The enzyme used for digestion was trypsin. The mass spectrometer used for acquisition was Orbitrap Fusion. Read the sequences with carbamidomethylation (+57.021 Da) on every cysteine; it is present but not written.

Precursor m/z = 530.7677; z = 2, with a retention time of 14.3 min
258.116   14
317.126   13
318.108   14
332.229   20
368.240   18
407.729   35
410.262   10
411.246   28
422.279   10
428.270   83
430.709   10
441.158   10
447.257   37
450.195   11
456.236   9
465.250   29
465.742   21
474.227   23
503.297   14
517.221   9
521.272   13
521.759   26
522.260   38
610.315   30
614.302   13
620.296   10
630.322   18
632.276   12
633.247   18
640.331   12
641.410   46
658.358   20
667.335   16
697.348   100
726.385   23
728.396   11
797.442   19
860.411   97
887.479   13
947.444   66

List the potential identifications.
LSYSYDGKK
Match confidence: 0.99
Other possibilities: none found

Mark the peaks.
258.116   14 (unassigned)
317.126   13 (unassigned)
318.108   14 (unassigned)
332.229   20 (y(3))
368.240   18 (unassigned)
407.729   35 (unassigned)
410.262   10 (unassigned)
411.246   28 (unassigned)
422.279   10 (unassigned)
428.270   83 (unassigned)
430.709   10 (y(7)++)
441.158   10 (unassigned)
447.257   37 (y(4))
450.195   11 (unassigned)
456.236   9 (unassigned)
465.250   29 (unassigned)
465.742   21 (unassigned)
474.227   23 (y(8)++)
503.297   14 (unassigned)
517.221   9 (unassigned)
521.272   13 (unassigned)
521.759   26 (p-H2O++)
522.260   38 (p-NH3++)
610.315   30 (y(5))
614.302   13 (unassigned)
620.296   10 (unassigned)
630.322   18 (unassigned)
632.276   12 (unassigned)
633.247   18 (unassigned)
640.331   12 (unassigned)
641.410   46 (unassigned)
658.358   20 (unassigned)
667.335   16 (unassigned)
697.348   100 (y(6))
726.385   23 (unassigned)
728.396   11 (unassigned)
797.442   19 (unassigned)
860.411   97 (y(7))
887.479   13 (unassigned)
947.444   66 (y(8))

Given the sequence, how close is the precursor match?
Against the calculated m/z of 530.7691, the error is -2.7 ppm.